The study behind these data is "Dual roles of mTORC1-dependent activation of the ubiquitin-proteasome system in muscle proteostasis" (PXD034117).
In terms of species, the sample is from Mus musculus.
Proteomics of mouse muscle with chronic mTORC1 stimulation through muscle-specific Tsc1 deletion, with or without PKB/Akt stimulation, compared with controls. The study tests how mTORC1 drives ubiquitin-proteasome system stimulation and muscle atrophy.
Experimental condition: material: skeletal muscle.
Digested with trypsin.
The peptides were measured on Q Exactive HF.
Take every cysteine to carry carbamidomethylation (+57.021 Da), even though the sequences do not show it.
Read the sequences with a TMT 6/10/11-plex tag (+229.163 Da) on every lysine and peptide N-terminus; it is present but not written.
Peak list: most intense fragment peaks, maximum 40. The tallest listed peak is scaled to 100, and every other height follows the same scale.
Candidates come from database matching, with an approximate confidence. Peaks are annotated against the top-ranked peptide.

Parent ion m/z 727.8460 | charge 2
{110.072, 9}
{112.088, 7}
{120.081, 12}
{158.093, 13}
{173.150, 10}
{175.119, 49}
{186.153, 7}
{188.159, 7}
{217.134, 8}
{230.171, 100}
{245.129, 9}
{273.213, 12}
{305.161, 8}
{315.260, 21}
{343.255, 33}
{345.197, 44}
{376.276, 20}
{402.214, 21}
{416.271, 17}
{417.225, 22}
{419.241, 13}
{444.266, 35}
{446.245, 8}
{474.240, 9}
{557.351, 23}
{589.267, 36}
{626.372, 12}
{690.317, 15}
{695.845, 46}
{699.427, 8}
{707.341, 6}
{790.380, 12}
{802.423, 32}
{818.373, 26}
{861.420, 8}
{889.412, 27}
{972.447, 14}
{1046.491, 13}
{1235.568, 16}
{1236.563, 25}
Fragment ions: y1 at 175.119; y3 at 419.241; b1 at 345.197; b2 at 474.240; b3 at 589.267; b4 at 690.317; b5 at 818.373; b6 at 889.412; y1-NH3 at 158.093; y2-NH3 at 305.161; y3-NH3 at 402.214; y7-CH4SO at 802.423; y9-CH4SO at 1046.491; b7-CH4SO at 972.447; a2 at 446.245; a5 at 790.380; a6 at 861.420; parent-CH4SO 2+ at 695.845; immonium R-NH3 at 112.088; immonium F at 120.081; cleaved tag at 230.171
Best candidate: DEDTQAM(ox)PFR [99%]
Mods: oxidation on M7
Theoretical neutral mass: 1453.6710 Da
Precursor mass error: +4.4 ppm
Cleavages seen: 8 of 9
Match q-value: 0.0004
Taxon: Gallus gallus
Order taken from the database: P8-F9